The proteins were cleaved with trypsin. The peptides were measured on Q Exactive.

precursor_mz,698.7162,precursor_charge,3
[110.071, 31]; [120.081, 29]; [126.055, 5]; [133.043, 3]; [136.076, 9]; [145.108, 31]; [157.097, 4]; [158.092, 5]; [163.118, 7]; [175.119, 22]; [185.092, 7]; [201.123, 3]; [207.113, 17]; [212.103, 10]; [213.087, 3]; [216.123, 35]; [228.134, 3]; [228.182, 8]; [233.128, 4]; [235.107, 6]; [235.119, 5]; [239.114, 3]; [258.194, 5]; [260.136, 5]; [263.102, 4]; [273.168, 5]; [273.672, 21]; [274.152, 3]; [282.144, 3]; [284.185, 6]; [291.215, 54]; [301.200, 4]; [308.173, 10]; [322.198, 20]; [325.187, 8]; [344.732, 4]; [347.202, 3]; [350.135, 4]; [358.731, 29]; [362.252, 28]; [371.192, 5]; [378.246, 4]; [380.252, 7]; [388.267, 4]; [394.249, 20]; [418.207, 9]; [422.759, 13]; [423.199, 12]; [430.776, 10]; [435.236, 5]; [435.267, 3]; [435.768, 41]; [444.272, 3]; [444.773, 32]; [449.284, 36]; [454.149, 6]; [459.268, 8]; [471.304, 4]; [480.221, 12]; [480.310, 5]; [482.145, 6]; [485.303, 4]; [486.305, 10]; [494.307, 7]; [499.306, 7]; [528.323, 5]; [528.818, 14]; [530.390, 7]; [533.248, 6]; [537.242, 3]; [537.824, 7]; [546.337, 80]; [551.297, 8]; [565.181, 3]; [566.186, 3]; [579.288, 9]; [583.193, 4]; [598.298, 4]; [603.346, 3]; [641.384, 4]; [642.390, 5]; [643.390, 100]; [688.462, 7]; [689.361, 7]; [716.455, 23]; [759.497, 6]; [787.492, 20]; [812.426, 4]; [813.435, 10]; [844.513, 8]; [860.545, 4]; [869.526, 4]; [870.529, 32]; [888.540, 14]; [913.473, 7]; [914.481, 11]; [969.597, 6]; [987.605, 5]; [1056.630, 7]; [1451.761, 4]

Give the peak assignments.
291.215 → y1 +K[iTRAQ4plex]
362.252 → y2 +A
449.284 → y3 +S
546.337 → y4 +P
273.672 → y4^2
643.390 → y5 +P
322.198 → y5^2
258.194 → b1 +[iTRAQ4plex]-L
530.390 → b2 +K[iTRAQ4plex]
716.455 → b4 +GE
358.731 → b4^2
787.492 → b5 +A
394.249 → b5^2
888.540 → b6 +T
444.773 → b6^2
987.605 → b7 +V
494.307 → b7^2
537.824 → b8^2 +S
1451.761 → b11 +FDD
528.323 → y4-H2O
870.529 → b6-H2O
435.768 → b6-H2O^2
969.597 → b7-H2O
485.303 → b7-H2O^2
1056.630 → b8-H2O
528.818 → b8-H2O^2
688.462 → a4
759.497 → a5
860.545 → a6
157.097 → internal PS-CO
185.092 → internal PS
201.123 → internal TV
207.113 → internal SF-CO
213.087 → internal DP
235.107 → internal SF
263.102 → internal FD
282.144 → internal PPS
350.135 → internal SFD
459.268 → internal K[iTRAQ4plex]GE
120.081 → imm F
145.108 → cleaved tag

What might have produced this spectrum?
[iTRAQ4plex]-LK[iTRAQ4plex]GEATVSFDDPPSAK[iTRAQ4plex]
How sure: very high, 99%
Competing matches: -